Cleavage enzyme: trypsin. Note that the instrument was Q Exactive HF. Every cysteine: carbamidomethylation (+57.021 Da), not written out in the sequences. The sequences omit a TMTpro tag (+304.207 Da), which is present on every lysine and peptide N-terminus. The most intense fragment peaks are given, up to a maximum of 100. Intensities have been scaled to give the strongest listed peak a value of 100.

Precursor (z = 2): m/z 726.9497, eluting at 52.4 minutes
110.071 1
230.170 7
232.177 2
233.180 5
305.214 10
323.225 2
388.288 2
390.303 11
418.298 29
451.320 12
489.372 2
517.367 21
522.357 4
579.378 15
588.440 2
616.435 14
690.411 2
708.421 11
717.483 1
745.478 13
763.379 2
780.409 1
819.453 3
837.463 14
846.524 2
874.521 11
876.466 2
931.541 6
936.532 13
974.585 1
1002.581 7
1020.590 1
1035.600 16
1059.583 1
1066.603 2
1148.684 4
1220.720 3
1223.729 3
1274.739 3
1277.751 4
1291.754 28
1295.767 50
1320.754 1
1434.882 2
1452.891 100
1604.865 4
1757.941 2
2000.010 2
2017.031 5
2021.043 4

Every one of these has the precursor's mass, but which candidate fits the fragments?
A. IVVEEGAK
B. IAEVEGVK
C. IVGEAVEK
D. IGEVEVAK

Candidate A: IVVEEGAK.

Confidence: very high, 99%
Ion assignments: 451.320: y1, 522.357: y2, 579.378: y3, 708.421: y4, 837.463: y5, 936.532: y6, 1035.600: y7, 418.298: b1, 517.367: b2, 616.435: b3, 745.478: b4, 874.521: b5, 931.541: b6, 1002.581: b7, 690.411: y4-H2O, 819.453: y5-H2O, 390.303: a1, 489.372: a2, 588.440: a3, 717.483: a4, 846.524: a5, 974.585: a7, 1452.891: precursor, 305.214: intact tag